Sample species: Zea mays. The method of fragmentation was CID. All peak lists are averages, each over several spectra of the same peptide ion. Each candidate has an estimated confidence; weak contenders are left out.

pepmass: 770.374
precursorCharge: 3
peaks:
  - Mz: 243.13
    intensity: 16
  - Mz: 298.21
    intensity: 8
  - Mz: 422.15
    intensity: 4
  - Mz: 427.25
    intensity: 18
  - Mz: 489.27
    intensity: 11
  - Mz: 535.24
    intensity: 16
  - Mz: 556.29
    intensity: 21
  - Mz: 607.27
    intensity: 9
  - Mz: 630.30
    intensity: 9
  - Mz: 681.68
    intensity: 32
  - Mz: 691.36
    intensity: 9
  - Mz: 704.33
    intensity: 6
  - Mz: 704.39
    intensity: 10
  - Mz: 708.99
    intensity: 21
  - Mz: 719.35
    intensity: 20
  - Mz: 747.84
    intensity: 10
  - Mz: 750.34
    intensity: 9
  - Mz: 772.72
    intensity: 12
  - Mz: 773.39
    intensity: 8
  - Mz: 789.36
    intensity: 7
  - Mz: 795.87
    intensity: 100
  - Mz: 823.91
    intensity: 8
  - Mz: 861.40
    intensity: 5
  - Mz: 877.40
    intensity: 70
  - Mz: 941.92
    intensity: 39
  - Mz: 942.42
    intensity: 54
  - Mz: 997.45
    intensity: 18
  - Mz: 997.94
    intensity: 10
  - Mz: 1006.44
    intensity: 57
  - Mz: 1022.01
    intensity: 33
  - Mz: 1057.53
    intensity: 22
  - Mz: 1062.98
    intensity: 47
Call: AILEEYPSFYVHAEGNPSASK
Confidence in the match: 90%
Competing matches: none
Monoisotopic mass: 2308.1012 Da; Share of listed intensity explained: 75%; Backbone bonds with an ion: 8 of 20; Order not fixed by the main ion series: A1-I2, P7-V11, H12-A13, E14-N16, P17-K21
Marked peaks: {"489.27": "y5", "789.36": "y8", "997.45": "y10", "795.87": "y15^2+", "877.40": "y16^2+", "941.92": "y17^2+", "1006.44": "y18^2+", "1062.98": "y19^2+", "708.99": "y19^3+", "298.21": "b3", "427.25": "b4", "556.29": "b5", "719.35": "b6", "691.36": "a6", "243.13": "int(LE)", "422.15": "int(EEY)", "535.24": "int(LEEY)", "942.42": "y17^2+ M+1"}